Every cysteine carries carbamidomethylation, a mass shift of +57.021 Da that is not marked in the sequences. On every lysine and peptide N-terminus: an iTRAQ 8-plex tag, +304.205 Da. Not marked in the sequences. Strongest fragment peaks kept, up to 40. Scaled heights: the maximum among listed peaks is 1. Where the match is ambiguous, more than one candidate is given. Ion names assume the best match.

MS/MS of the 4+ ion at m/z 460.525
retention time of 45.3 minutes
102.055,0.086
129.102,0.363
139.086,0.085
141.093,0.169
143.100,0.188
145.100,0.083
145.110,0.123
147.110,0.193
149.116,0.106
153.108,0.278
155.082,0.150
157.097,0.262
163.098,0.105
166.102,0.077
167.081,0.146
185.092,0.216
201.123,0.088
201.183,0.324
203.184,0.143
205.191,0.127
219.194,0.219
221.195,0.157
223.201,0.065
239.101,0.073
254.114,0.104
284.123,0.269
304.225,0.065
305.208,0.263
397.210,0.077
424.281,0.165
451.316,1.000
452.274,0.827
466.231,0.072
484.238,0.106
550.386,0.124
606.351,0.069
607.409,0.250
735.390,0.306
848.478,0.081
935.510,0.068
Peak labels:
y1	451.316
y2	550.386
y3	607.409
b1	452.274
b3	606.351
b4	735.390
b5	848.478
b6	935.510
a1	424.281
internal PGE	284.123
internal PGEIS	484.238
imm E	102.055
Putative peptide: FPGEISPSLGVK [uncertain, 55%]; else FPGELSPSLGVK [uncertain, 40%]
The sequence fits with Ile and with Leu.
Measured neutral mass: 1838.071 Da

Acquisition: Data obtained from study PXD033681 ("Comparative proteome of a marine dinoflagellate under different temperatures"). Species: Prorocentrum donghaiense. Sample conditions: material: cells; medium: K medium in filtered seawater (30 psu); itraq mix: 19, 22, 25 and 28 °C, two biological replicates each. enzyme=trypsin. The instrument was Q Exactive, and the fragmentation method was HCD.